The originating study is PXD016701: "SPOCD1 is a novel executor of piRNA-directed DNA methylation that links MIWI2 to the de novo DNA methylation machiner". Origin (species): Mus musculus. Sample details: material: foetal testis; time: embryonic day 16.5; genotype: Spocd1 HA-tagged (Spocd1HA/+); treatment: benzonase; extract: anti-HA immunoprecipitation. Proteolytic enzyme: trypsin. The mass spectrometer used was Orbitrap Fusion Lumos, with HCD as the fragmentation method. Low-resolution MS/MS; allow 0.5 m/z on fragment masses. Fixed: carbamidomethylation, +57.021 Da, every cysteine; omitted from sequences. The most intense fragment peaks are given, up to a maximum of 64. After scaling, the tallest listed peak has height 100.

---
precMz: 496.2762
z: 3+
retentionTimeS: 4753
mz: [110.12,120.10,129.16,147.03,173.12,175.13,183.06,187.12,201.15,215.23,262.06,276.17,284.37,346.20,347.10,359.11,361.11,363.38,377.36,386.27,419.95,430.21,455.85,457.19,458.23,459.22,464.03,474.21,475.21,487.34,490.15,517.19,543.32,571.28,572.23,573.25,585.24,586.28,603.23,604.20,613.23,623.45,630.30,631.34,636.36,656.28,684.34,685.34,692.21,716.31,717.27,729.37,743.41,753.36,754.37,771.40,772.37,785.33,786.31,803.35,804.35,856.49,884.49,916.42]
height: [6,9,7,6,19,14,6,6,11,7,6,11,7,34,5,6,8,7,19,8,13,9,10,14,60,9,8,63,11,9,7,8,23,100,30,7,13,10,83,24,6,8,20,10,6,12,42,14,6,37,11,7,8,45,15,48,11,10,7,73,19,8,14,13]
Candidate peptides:
- RMAVILSLEQGNR, 99%
PTMs: none
Calculated mass: 1485.8086 Da
Share of listed intensity explained: 73%
Bonds covered: 9 of 12
Precursor neutral mass: 1485.807 Da
Assignments: 129.16 -> a1 | 175.13 -> y1 | 346.20 -> y3 | 359.11 -> b3 | 377.36 -> b7-18(2+) | 386.27 -> b7(2+) | 430.21 -> a4 | 457.19 -> y4-17 | 458.23 -> b4 | 459.22 -> b4 M+1 | 474.21 -> y4 | 475.21 -> y4 M+1 | 543.32 -> a5 | 571.28 -> b5 or b10(2+) | 585.24 -> y5-18 | 603.23 -> y5 | 604.20 -> y5 M+1 | 684.34 -> b6 | 685.34 -> b6 M+1 | 716.31 -> y6 | 717.27 -> y6 M+1 | 753.36 -> b7-18 | 754.37 -> b7-18 M+1 | 771.40 -> b7 | 772.37 -> b7 M+1 | 785.33 -> y7-18 | 803.35 -> y7 | 804.35 -> y7 M+1 | 884.49 -> b8 | 916.42 -> y8